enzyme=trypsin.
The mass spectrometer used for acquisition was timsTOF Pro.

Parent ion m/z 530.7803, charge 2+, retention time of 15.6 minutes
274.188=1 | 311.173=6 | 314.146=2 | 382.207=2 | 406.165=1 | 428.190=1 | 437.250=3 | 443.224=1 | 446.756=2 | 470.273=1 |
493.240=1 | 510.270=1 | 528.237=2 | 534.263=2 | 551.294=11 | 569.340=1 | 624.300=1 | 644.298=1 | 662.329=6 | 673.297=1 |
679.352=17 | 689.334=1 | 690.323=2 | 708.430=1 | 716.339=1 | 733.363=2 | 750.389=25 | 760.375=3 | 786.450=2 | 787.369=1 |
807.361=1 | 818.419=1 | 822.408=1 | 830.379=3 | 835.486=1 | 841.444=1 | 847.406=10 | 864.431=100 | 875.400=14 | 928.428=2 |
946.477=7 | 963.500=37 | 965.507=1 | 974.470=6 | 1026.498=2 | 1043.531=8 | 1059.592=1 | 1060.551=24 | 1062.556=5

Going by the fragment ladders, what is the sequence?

For precursor m/z 530.7803 and charge 2+: neutral mass 1059.546 Da.

y ladder, read from the C-terminal end, beginning with water plus a proton (19.018):
y2 274.188: +255.170 = possibly R + V
y3 437.250: +163.062 = Y
y4 551.294: +114.044 = N
y5 679.352: +128.058 = Q
y6 750.389: +71.037 = A
y7 864.431: +114.042 = N
y8 963.500: +99.069 = V
MH+ minus the last y ion: 97.05 = P

Reading from the N-terminal end, the b series starts at a proton (1.007):
b(n) 311.173: +310.166 = an unassigned stretch
b(n) 382.207: +71.034 = A
b(n) 510.270: +128.063 = Q
b(n) 787.369: +277.099 = possibly N + Y
Gap from the last b ion to MH+ - H2O: 255.17 = possibly R + V

These steps get as far as PVNAQNY<gap 255.170>, leaving the gaps open.

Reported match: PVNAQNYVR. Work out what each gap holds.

Gap 255.170 -> VR (255.170)
The peptide's calculated mass is 1059.546 Da.

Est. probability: 0.99
Assigned peaks:
- 274.188: y2
- 311.173: b3
- 314.146: internal NAQ
- 382.207: b4
- 428.190: internal NAQN
- 437.250: y3
- 493.240: b5-NH3
- 510.270: b5
- 534.263: y4-NH3
- 551.294: y4
- 662.329: y5-NH3
- 679.352: y5
- 733.363: y6-NH3
- 750.389: y6
- 787.369: b7
- 847.406: y7-NH3
- 864.431: y7
- 946.477: y8-NH3
- 963.500: y8
- 1060.551: prec